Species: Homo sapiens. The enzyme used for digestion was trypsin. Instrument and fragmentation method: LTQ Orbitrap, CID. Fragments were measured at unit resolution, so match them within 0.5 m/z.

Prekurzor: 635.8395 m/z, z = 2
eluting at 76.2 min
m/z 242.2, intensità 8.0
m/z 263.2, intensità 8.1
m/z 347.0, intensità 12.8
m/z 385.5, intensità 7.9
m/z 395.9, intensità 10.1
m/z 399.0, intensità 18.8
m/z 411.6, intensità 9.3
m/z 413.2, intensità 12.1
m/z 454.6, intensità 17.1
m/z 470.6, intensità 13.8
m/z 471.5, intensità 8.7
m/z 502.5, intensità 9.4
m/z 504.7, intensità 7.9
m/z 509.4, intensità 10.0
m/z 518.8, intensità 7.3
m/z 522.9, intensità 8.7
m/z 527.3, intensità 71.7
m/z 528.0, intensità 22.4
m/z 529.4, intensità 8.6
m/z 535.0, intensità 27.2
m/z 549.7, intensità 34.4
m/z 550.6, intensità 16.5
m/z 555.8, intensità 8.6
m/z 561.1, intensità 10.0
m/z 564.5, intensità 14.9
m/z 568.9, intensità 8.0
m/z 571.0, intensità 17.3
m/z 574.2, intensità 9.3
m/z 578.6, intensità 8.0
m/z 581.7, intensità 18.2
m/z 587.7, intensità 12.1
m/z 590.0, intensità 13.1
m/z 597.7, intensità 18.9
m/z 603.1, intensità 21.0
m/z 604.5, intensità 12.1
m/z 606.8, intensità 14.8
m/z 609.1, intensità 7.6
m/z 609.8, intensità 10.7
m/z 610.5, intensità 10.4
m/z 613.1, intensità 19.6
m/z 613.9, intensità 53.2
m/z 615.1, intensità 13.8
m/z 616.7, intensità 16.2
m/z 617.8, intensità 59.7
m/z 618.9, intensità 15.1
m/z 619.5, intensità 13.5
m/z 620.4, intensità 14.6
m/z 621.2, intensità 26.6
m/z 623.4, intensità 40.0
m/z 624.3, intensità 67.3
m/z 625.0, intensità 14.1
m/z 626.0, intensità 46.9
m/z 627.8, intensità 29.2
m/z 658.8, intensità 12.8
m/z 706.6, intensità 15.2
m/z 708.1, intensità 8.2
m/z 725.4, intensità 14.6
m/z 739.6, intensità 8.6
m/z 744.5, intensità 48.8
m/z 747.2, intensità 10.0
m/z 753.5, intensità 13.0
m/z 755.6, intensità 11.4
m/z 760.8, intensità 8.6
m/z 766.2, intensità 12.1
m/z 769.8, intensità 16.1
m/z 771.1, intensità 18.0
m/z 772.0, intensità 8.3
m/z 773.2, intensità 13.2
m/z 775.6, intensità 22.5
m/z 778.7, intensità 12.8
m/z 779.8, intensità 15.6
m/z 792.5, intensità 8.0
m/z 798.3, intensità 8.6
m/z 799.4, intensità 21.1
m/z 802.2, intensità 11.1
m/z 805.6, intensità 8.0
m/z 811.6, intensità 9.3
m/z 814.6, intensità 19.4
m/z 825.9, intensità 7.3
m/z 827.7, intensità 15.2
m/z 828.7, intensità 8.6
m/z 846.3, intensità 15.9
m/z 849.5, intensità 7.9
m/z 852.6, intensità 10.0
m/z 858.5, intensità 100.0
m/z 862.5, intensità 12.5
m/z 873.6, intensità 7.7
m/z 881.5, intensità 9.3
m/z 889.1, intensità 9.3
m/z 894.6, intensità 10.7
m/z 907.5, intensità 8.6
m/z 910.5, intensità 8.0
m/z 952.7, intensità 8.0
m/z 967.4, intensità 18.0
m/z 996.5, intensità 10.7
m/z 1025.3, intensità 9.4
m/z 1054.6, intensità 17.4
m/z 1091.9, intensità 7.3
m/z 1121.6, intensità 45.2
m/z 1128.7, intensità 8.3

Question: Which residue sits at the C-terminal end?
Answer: Methionine (M)

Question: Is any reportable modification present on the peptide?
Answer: None.

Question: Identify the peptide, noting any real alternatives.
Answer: SLLVNPEGPTLM
Match confidence: firm

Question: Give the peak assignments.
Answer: y2 263.2, y7 744.5, y8 858.5, b4 413.2, b5 527.3, b6 624.3, b7 753.5, b9 907.5, b11 1121.6, b5-H2O 509.4, b8-H2O 792.5

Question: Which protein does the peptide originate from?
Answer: Fatty acid synthase (FASN, P49327), residues 2221 to 2232.

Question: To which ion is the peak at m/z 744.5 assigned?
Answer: m/z: 744.5 | Ion: y7 | Description: the last 7 residues (PEGPTLM), charge 1+

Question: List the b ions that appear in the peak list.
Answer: b4, b5, b6, b7, b9 and b11.